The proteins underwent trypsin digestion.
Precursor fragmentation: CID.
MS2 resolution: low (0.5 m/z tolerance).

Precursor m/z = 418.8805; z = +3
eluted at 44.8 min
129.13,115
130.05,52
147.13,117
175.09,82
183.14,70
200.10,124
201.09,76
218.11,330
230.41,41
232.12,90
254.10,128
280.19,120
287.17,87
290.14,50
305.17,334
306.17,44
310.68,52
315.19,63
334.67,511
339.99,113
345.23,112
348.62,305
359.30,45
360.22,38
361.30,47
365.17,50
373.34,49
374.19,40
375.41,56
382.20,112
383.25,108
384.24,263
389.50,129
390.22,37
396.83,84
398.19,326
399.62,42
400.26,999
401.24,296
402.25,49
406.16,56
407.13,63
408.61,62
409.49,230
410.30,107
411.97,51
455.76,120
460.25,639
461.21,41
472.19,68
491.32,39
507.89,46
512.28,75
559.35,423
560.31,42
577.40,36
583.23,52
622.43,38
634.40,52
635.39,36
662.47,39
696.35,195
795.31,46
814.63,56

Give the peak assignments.
175.09 = y1 +R; 232.12 = y2 +G; 345.23 = y3 +L; 460.25 = y4 +D; 559.35 = y5 +V; 280.19 = y5++; 583.23 = b5; 696.35 = b6 +L; 348.62 = b6++; 795.31 = b7 +V; 398.19 = b7++; 455.76 = b8++ +D; 512.28 = b9++ +L; 183.14 = b2-H2O; 461.21 = y4 13C; 560.31 = y5 13C

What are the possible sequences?
AEHNMLVDLGR (0.99)

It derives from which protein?
Anthranilate synthase component 1 (trpE, A0A1M5W621, Butyrivibrio fibrisolvens), residues 332 to 342; the same sequence is also encoded elsewhere (other genes: 2).

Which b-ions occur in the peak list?
b5, b6, b7, b8 and b9.